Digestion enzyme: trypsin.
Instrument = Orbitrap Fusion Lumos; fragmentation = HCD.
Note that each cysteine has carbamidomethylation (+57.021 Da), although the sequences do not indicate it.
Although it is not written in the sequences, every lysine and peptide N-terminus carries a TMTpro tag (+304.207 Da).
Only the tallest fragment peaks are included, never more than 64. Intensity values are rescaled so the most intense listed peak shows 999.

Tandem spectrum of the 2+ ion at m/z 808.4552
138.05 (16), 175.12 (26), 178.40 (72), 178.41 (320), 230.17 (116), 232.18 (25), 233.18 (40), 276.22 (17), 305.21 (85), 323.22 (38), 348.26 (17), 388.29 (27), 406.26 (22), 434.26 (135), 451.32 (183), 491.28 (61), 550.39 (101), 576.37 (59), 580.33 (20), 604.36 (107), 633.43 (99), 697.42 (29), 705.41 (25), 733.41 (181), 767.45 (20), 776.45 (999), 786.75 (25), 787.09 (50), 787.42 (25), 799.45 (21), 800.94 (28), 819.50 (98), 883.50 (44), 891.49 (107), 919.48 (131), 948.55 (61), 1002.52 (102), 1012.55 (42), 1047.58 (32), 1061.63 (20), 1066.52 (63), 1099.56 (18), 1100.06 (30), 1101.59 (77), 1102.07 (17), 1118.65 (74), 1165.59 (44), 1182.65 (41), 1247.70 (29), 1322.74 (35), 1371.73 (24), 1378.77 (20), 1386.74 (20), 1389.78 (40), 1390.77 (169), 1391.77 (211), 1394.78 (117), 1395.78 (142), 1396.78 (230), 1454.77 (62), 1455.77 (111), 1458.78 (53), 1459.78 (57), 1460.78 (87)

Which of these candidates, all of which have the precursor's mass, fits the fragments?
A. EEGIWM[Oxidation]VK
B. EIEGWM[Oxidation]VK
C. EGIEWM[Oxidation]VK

C, EGIEWM[Oxidation]VK.

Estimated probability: 0.99
Interpreted peaks: 776.45 = precursor-64^2+; 451.32 = y1; 733.41 = b4; 434.26 = b1; 919.48 = b5; 604.36 = b3; 891.49 = a5; 1002.52 = b6-64; 550.39 = y2; 633.43 = y3-64; 819.50 = y4-64; 305.21 = cleaved tag; 1101.59 = b7-64; 1118.65 = y7-64; 1066.52 = b6; 948.55 = y5-64; 491.28 = b2; 576.37 = a3; 883.50 = y4; 1165.59 = b7; 1012.55 = y5; 1182.65 = y7; 697.42 = y3; 705.41 = a4; 406.26 = a1; 799.45 = precursor-18^2+; 1061.63 = y6-64